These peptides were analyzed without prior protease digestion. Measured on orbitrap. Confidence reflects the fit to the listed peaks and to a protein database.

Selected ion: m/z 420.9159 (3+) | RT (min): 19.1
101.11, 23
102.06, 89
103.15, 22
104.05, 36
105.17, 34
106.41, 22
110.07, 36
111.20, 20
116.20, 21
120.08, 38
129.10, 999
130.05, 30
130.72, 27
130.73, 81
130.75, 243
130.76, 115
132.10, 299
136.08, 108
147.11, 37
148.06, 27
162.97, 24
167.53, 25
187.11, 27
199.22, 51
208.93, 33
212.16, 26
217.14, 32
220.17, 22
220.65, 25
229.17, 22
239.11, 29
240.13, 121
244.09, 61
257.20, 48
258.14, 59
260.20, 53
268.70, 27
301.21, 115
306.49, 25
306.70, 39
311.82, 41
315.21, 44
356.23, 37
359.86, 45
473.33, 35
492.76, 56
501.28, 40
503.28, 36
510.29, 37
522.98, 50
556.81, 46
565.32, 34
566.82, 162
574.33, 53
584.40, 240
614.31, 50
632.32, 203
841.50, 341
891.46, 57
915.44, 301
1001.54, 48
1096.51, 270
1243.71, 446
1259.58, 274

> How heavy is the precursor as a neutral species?
1259.726 Da, calculated as (m/z − 1.00728) × 3.

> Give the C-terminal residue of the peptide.
It is leucine or isoleucine (L/I).

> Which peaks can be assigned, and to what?
b2²⁺ (129.10) | y1 (132.10) | y5 (632.32) | y9²⁺ (566.82) | immonium E (102.06) | b8-NH3²⁺ (492.76) | y2 (260.20) | y5-H2O (614.31) | b8 (1001.54) | b2 (257.20) | b9-NH3²⁺ (556.81) | b5²⁺ (315.21) | b8²⁺ (501.28) | b5-NH3²⁺ (306.70) | immonium M (104.05) | y4 (503.28) | b9²⁺ (565.32) | a1 (101.11)

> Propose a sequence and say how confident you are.
KKKMIENEKL
Estimated probability: 99%
Other candidates: none in contention

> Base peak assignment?
Ion: b2²⁺. m/z: 129.10. Corresponds to the first 2 residues (KK), charge 2+.

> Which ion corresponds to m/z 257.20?
That peak, m/z 257.20, is b2: the first 2 residues (KK), charge 1+.